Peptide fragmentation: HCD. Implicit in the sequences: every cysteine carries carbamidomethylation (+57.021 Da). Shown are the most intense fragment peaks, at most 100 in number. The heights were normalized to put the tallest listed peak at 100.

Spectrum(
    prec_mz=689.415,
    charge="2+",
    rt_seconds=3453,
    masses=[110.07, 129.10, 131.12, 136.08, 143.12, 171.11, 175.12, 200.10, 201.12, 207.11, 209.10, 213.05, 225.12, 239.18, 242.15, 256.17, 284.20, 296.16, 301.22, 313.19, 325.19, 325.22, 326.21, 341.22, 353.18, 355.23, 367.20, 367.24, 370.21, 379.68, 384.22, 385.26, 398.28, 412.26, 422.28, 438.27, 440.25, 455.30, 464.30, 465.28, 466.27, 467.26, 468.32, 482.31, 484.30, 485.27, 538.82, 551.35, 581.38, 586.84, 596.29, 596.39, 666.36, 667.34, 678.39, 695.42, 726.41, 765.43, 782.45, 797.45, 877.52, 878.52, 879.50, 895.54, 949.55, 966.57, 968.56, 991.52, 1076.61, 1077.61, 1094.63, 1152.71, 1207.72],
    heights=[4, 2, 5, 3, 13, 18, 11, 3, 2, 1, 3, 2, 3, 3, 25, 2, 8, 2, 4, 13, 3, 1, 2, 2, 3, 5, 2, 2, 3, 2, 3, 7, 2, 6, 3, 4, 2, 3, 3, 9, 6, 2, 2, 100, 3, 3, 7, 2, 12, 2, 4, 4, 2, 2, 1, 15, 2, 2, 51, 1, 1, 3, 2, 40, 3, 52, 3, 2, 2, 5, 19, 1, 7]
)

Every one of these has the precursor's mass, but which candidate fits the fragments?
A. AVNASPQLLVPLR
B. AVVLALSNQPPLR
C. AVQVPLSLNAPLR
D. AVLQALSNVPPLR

Result: D, AVLQALSNVPPLR. The matched b and y ions number 4 for A, 5 for B, 5 for C and 14 for D.

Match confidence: 99%
Peak annotations: a2 (143.12), b2 (171.11), y1 (175.12), int. QA (200.10), int. LS (201.12), int. LQ (242.15), b3 (284.20), int. LQA (313.19), int. VLQ (341.22), y3 (385.26), b4 (412.26), y4-H2O (464.30), b5-H2O (465.28), b5-NH3 (466.27), y4 (482.31), y10-H2O++ (538.82), y5 (581.38), y6-NH3 (678.39), y6 (695.42), y7-NH3 (765.43), y7 (782.45), b8 (797.45), y8-H2O (877.52), b9-H2O (878.52), y8 (895.54), y9-NH3 (949.55), y9 (966.57), y10-H2O (1076.61), y10-NH3 (1077.61), y10 (1094.63), y11 (1207.72)